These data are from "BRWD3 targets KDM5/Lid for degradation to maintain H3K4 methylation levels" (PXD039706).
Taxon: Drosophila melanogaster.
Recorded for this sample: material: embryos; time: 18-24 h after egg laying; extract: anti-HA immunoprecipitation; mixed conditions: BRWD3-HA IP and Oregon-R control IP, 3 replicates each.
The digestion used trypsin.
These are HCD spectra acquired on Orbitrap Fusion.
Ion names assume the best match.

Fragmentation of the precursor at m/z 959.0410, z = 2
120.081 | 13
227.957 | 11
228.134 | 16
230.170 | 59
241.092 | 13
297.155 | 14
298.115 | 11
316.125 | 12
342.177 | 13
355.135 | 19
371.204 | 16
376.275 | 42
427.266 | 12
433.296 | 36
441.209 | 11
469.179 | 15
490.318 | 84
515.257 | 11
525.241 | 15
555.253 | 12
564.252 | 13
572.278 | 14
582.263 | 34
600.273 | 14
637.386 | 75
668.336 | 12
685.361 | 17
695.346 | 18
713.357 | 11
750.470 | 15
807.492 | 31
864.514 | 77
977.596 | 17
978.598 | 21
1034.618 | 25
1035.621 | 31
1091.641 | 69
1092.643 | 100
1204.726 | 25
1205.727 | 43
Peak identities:
ion	m/z
y1 +K[TMT6plex]	376.275
y2 +G	433.296
y3 +G	490.318
y4 +F	637.386
y5 +L	750.470
y6 +G	807.492
y7 +G	864.514
y8 +L	977.596
y9 +G	1034.618
y10 +G	1091.641
y11 +L	1204.726
b3 +IGG	228.134
b9	600.273
b10 +L	713.357
b4-H2O	297.155
b8-H2O	525.241
b9-H2O	582.263
b10-H2O	695.346
a9	572.278
a10	685.361
F immonium	120.081
tag ion	230.170
y8+i	978.598
y9+i	1035.621
First choice: IGGSGGGGGLLGGLGGLFGGK[TMT6plex]
P(correct): 99%
Mods: a TMT 6/10/11-plex tag on K21; Chemical formula: C82[13C]4H142N23[15N]O25; Calculated monoisotopic mass: 1916.0683 Da; Error: -0.4 ppm; Explained intensity: 71%; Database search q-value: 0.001; From protein: LD17368p (Osi6, Q9XZ15); Residues: 236-256